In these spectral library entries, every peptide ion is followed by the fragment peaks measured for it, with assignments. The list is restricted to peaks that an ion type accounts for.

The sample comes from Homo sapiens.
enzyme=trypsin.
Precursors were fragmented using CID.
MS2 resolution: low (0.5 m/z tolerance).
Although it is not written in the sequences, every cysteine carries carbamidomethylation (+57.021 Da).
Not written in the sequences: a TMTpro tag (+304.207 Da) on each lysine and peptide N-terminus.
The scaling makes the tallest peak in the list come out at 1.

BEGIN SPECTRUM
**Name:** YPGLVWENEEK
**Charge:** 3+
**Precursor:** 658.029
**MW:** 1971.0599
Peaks
412.51 -- 0.10 y4^2
418.06 -- 0.19 b5^2
451.43 -- 1.00 y1
452.40 -- 0.19 y1 iso1
468.38 -- 0.58 b1
469.41 -- 0.08 b1 iso1
477.15 -- 0.14 y5^2
511.09 -- 0.46 b6^2
570.17 -- 0.43 y6^2
575.63 -- 0.55 b7^2
580.50 -- 0.81 y2
581.55 -- 0.27 y2 iso1
619.65 -- 0.07 y7^2
622.47 -- 0.05 b3
691.53 -- 0.07 y3-H2O
697.00 -- 0.96 b9^2
704.62 -- 0.04 y9^2
709.58 -- 0.14 y3
710.65 -- 0.07 y3 iso1
735.68 -- 0.24 b4
736.56 -- 0.09 b4 iso1
761.79 -- 0.39 b10^2
805.58 -- 0.05 y4-H2O
806.59 -- 0.18 y4-NH3
807.47 -- 0.06 y4-NH3 iso1
823.66 -- 0.25 y4
824.60 -- 0.08 y4 iso1
834.73 -- 0.96 b5
835.74 -- 0.48 b5 iso1
935.66 -- 0.18 y5-NH3
936.67 -- 0.06 y5-NH3 iso1
952.61 -- 0.04 y5
1020.77 -- 0.22 b6
1021.89 -- 0.08 b6 iso1
1149.85 -- 0.12 b7
1150.90 -- 0.10 b7 iso1
END SPECTRUM
Match confidence: 99%

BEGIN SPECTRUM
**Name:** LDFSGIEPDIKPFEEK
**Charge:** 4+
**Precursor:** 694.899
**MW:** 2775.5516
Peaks
451.35 -- 0.13 y1
452.33 -- 0.02 y1 iso1
469.44 -- 0.20 b6^2
477.29 -- 0.17 y5^2
533.81 -- 0.21 b7^2
571.19 -- 0.89 y9^3
580.44 -- 0.06 y2
614.16 -- 0.19 y10^3
680.39 -- 0.04 b3
681.38 -- 0.02 b3 iso1
767.40 -- 0.04 b4
824.53 -- 0.19 b5
825.55 -- 0.06 b5 iso1
856.21 -- 1.00 y9^2
912.79 -- 0.36 b11^2
920.78 -- 0.15 y10^2
937.59 -- 0.10 b6
938.60 -- 0.04 b6 iso1
953.59 -- 0.24 y5
954.59 -- 0.07 y5 iso1
1066.66 -- 0.24 b7
1067.59 -- 0.11 b7 iso1
END SPECTRUM
Match confidence: 99%

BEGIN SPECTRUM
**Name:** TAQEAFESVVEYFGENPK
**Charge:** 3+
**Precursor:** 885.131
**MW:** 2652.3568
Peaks
451.40 -- 0.08 y1
548.44 -- 1.00 y2
549.41 -- 0.19 y2 iso1
579.91 -- 0.03 y7^2
605.44 -- 0.02 b3
625.59 -- 0.48 b9-H2O^2
634.52 -- 0.20 b9^2
662.46 -- 0.19 y3
663.38 -- 0.06 y3 iso1
684.18 -- 0.49 b10^2
734.45 -- 0.03 b4
748.65 -- 0.49 b11^2
774.56 -- 0.02 y4-NH3
791.59 -- 0.08 y4
792.68 -- 0.03 y4 iso1
805.55 -- 0.13 b5
806.48 -- 0.05 b5 iso1
830.14 -- 0.49 b12^2
848.56 -- 0.27 y5
849.59 -- 0.11 y5 iso1
903.79 -- 0.34 b13^2
932.37 -- 0.13 b14^2
952.63 -- 0.04 b6
953.59 -- 0.03 b6 iso1
978.64 -- 0.05 y6-NH3
979.67 -- 0.02 y6-NH3 iso1
995.57 -- 0.10 y6
996.75 -- 0.16 b15^2
1053.83 -- 0.17 b16^2
1081.62 -- 0.07 b7
1082.62 -- 0.05 b7 iso1
1150.64 -- 0.03 b8-H2O
1158.72 -- 0.04 y7
1159.86 -- 0.02 y7 iso1
1168.73 -- 0.03 b8
1169.71 -- 0.02 b8 iso1
1249.76 -- 0.06 b9-H2O
1267.80 -- 0.11 b9
1366.85 -- 0.16 b10
1367.83 -- 0.10 b10 iso1
1495.89 -- 0.10 b11
1496.88 -- 0.07 b11 iso1
1659.01 -- 0.04 b12
1660.00 -- 0.06 b12 iso1
END SPECTRUM
Match confidence: 99%